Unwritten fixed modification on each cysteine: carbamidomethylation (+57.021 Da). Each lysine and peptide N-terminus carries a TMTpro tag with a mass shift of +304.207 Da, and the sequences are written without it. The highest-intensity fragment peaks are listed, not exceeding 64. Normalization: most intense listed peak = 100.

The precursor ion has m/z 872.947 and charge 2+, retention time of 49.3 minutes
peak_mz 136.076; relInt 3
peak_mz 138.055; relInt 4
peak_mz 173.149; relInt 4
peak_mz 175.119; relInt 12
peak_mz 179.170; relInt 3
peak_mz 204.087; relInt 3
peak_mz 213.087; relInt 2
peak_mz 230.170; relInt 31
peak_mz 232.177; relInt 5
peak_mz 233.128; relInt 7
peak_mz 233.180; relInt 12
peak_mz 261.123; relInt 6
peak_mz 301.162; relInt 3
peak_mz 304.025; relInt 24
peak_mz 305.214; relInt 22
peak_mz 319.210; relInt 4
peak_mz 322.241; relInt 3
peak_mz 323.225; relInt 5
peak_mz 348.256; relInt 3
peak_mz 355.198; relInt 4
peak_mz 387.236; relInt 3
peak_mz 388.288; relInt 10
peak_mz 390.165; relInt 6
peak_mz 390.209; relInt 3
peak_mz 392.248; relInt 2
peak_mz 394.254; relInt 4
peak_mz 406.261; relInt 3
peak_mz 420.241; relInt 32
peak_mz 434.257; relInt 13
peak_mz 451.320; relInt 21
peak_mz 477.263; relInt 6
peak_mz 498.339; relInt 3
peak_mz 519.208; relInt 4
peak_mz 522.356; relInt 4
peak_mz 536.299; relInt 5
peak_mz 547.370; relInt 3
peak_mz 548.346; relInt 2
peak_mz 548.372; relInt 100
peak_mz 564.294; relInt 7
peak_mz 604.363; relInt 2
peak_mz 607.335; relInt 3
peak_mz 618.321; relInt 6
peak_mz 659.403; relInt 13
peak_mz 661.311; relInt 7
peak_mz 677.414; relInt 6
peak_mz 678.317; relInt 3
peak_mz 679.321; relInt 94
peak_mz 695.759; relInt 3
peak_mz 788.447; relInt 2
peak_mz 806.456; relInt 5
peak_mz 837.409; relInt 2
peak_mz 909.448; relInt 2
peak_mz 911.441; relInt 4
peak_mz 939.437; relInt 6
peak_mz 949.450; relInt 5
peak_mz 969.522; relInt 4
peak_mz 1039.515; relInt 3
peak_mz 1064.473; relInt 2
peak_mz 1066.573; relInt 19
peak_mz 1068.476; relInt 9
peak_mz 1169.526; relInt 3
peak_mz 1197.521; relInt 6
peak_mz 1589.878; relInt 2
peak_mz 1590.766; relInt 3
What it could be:
* DGSDPYEEPK (99%)
Chemical formula: C64[13C]14H119N13[15N]4O27; Intensity explained: 67%; Backbone bonds with an ion: 9 of 9; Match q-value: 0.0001; Species: Rattus norvegicus; Precursor neutral mass: 1743.879 Da; Residues the ladder does not order: none
Fragment matches: 548.372 y2 | 679.321 b4 | 420.241 b1 | 305.214 intact tag | 451.320 y1 | 1066.573 y6 | 659.403 y3-H2O | 1068.476 b7 | 564.294 b3 | 661.311 b4-H2O | 233.128 internal-PY-CO | 477.263 b2 | 1197.521 b8 | 390.165 internal-PYE | 261.123 internal-PY | 677.414 y3 | 939.437 b6 | 806.456 y4 | 536.299 a3 | 911.441 a6 | 519.208 internal-PYEE | 969.522 y5 | 136.076 immonium Y | 1169.526 a8 | 392.248 a1 | 788.447 y4-H2O | 213.087 internal-DP

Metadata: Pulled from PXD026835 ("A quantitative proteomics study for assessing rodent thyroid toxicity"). The sample was prepared from Rattus norvegicus. Conditions of this sample: strain: Wistar (RjHan:WI), male; material: liver; fraction: 2. enzyme=trypsin. Instrument: Q Exactive HF, HCD.